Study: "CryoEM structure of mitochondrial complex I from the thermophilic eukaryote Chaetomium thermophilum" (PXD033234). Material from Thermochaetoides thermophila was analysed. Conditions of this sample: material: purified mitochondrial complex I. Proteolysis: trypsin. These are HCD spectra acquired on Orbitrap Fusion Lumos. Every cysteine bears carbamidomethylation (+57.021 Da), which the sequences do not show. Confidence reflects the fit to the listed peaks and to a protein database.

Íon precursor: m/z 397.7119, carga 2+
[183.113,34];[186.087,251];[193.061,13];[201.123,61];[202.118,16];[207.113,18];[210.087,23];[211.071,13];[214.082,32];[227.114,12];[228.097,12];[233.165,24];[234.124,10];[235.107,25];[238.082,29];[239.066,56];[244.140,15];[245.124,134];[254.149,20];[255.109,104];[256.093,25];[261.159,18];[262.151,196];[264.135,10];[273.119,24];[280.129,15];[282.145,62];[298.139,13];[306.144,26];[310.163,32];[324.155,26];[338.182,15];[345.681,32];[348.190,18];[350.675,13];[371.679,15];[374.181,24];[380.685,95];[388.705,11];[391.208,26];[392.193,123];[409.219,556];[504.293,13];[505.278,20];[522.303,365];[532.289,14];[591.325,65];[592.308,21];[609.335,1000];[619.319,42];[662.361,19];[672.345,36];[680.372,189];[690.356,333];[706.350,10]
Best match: NASLFSR
Certainty: 99%
Mods: none; Elemental formula: C34H55N11O11; Precursor error: +1.3 ppm; Bonds covered: 5 of 6; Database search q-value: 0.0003; From protein: Calcium-transporting ATPase (CTHT_0054200, G0SBN4); Location: 661-667; Organism: Chaetomium thermophilum; Order not shown by the fragments: S6-R7
Matched peaks: y2 at 262.15, y3 at 409.22, y4 at 522.30, y5 at 609.34, y6 at 680.37, b2 at 186.09, b3 at 273.12, y2-H2O at 244.14, y3-H2O at 391.21, y3-NH3 at 392.19, y4-H2O at 504.29, y4-NH3 at 505.28, y5-H2O at 591.33, y5-NH3 at 592.31, y6-H2O at 662.36, b3-H2O at 255.11, b3-NH3 at 256.09, a3 at 245.12, prec-H2O(2+) at 388.71, internal SL-H2O at 183.11, internal SL at 201.12, internal FS-CO at 207.11, internal LF-CO at 233.17, internal FS at 235.11, internal LF at 261.16, internal SLF at 348.19